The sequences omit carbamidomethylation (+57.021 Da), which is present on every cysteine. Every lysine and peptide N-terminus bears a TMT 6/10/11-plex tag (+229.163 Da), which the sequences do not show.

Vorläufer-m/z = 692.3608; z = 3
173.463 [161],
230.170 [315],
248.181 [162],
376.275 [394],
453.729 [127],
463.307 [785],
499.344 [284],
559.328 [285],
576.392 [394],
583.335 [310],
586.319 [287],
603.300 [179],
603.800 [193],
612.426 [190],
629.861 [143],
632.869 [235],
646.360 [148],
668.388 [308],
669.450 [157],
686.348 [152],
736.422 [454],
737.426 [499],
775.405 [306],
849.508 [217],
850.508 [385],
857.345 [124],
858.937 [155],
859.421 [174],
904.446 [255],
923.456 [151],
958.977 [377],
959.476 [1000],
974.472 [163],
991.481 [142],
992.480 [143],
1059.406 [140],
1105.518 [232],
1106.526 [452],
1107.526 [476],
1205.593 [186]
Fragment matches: -
Leading candidate: no reliable match

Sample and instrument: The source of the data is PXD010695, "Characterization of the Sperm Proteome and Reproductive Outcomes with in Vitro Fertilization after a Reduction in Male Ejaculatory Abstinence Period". organism=Homo sapiens. The sample: material: sperm from semen; clinical group: normal. Cleavage enzyme: trypsin. Acquired on Orbitrap Fusion with HCD.